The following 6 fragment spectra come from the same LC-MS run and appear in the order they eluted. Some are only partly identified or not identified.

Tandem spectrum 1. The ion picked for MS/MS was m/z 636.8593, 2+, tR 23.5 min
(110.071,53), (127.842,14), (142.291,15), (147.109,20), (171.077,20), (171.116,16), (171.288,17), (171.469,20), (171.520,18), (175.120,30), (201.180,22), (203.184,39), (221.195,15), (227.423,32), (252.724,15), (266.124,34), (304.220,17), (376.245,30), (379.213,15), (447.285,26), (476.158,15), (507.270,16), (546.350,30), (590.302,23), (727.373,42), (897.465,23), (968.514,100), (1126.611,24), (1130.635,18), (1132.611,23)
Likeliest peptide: (+304.21)-AAVHQLC(+71.04)R (prob. 70%)
Identified fragments:
ion	m/z
y1	175.120
y4	590.302
y5	727.373
y7	897.465
b1	376.245
b2	447.285
b3	546.350
H immonium	110.071

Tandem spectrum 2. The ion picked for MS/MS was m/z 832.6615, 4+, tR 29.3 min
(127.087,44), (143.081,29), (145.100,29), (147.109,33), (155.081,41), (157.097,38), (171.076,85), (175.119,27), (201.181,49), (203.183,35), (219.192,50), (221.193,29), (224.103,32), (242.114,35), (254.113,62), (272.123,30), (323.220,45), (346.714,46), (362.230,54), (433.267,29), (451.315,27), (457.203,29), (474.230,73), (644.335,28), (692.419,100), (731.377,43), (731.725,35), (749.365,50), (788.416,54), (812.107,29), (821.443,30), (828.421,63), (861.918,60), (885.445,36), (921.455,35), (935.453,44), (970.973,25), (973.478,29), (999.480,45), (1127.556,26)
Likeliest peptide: (+304.21)-GAP(+15.99)GDRGEP(+15.99)GPP(+15.99)GPAGFAGPP(+15.99)GADGQP(+15.99)GAK(+304.21) (prob. 30%)
Identified fragments:
ion	m/z
y1	451.315
y4	692.419
y4 2+	346.714
b1	362.230
b2	433.267
b13 2+	749.365
b16 2+	861.918
b17 2+	935.453
b18 2+	970.973
b19 2+	999.480
int(AP(+15.99)G)	242.114

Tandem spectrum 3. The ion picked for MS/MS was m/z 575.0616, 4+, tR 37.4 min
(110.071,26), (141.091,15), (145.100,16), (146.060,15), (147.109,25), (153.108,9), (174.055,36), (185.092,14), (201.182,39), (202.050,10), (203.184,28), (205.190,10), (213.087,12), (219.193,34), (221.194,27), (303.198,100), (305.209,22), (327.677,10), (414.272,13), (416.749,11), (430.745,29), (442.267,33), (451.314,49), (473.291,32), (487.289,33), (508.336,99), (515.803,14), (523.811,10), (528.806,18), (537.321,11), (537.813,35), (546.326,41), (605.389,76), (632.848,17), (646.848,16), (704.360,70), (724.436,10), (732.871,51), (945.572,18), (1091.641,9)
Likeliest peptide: (+304.21)-NRPTSITW(+31.99)DGLDPGK(+304.21) (prob. 90%)
PTMs: an iTRAQ 8-plex tag on the N-terminus, dioxidation on W8 and an iTRAQ 8-plex tag on K15; Bonds covered: 9 of 14
Identified fragments:
ion	m/z
y1	451.314
y2	508.336
y3	605.389
y3 2+	303.198
b5 2+	430.745
b6 2+	487.289
b7 2+	537.813
b8 2+	646.848
b9 2+	704.360
b10 2+	732.871
b7-H2O 2+	528.806
int(DP-CO)	185.092
int(DP)	213.087
intact tag	305.209

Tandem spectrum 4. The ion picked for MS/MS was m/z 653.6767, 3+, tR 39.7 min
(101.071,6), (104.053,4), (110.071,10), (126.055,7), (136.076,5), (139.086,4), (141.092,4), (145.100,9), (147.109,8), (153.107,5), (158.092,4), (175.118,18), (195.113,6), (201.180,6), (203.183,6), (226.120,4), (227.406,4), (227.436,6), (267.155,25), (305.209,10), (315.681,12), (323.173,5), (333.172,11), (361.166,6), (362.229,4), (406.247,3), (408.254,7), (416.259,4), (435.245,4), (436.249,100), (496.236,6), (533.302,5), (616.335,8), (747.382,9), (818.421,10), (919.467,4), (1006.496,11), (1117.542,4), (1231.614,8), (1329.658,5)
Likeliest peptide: (+304.21)-MPPPPQSTAMAEQLR as its M+1 isotope (prob. 99%)
PTMs: an iTRAQ 8-plex tag on the N-terminus; Bonds covered: 10 of 14; Protein match: SHC-transforming protein 1 (SHC1, A0A8C2Y073)
Identified fragments:
ion	m/z
y1	175.118
y3	416.259
y5	616.335
y6	747.382
y7	818.421
y8	919.467
y9	1006.496
y11	1231.614
b1	436.249
b2	533.302
y1-NH3	158.092
y10-NH3	1117.542
a1	408.254
int(PP)	195.113
int(PQ)	226.120
int(PPQ)	323.173
Q immonium	101.071
M immonium	104.053
intact tag	305.209

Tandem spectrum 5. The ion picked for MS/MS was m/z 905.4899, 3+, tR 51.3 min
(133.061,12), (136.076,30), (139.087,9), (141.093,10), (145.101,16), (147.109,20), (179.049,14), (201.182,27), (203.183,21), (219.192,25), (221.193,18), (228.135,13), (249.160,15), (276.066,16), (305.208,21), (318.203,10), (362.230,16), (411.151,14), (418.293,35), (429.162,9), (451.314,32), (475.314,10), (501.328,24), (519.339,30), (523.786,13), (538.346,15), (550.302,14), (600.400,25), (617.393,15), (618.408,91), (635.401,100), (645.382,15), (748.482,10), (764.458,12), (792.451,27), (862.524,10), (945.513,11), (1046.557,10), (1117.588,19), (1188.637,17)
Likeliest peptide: (+304.21)-LTVPDDTAANC(+57.02)LYLNIPSK(+304.21) as its M+1 isotope (prob. 85%); (+304.21)-LTVPDDTAAN(+0.98)C(+57.02)LYLNIPSK(+304.21) (prob. 15%)
PTMs: an iTRAQ 8-plex tag on the N-terminus, carbamidomethylation on C11 and an iTRAQ 8-plex tag on K19; Bonds covered: 12 of 18; Protein match: Dimethylarginine dimethylaminohydrolase 1 (DDAH1, A0A452FZF8)
Identified fragments (first sequence):
ion	m/z
y1	451.314
y2	538.346
y3	635.401
y3 2+	318.203
y4	748.482
y5	862.524
b1	418.293
b2	519.339
b3	618.408
b6	945.513
b7	1046.557
b8	1117.588
b9	1188.637
y3-H2O	617.393
b2-H2O	501.328
b3-H2O	600.400
int(LN)	228.135
int(PDDT)	429.162
Y immonium	136.076
intact tag	305.208

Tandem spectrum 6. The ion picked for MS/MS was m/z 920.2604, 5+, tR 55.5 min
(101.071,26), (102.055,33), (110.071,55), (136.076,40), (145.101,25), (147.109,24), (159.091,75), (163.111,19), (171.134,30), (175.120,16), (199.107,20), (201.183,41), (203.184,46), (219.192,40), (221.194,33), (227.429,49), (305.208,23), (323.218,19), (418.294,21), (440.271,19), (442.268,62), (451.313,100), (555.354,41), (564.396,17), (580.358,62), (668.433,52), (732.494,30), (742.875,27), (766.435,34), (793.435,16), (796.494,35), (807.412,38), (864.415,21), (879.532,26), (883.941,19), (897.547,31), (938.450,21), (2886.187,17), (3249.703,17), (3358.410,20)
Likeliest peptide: (+304.21)-HLIQTPSGC(+57.02)GEQN(+0.98)M(+15.99)IGMTPTVIAVHYLDSTEQWEK(+304.21) as its M+1 isotope (prob. 55%); (+304.21)-HLIQTPSGC(+57.02)GEQNM(+15.99)IGMTPTVIAVHYLDSTEQWEK(+304.21) as its M+2 isotope (prob. 10%); (+304.21)-HLIQTPSGC(+57.02)GEQ(+0.98)NM(+15.99)IGMTPTVIAVHYLDSTEQWEK(+304.21) as its M+1 isotope (prob. 10%); (+304.21)-HLIQTPSGC(+57.02)GEQNMIGM(+15.99)TPTVIAVHYLDSTEQWEK(+304.21) as its M+2 isotope (prob. 10%)
Identified fragments (first sequence):
ion	m/z
y1	451.313
y2	580.358
y3	766.435
b1	442.268
b2	555.354
b3	668.433
b4	796.494
b5	897.547
b11 2+	742.875
b13 2+	864.415
b5-H2O	879.532
b5-H2O 2+	440.271
int(TP)	199.107
Q immonium	101.071
E immonium	102.055
H immonium	110.071
Y immonium	136.076
W immonium	159.091

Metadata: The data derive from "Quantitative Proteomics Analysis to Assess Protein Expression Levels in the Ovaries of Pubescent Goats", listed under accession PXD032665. Sample: Capra hircus. Experimental condition: strain: Anhui white goat; material: ovary; itraq mix: prepubertal and pubertal ovaries. For digestion, trypsin was used. The mass spectrometer used for acquisition was Q Exactive HF.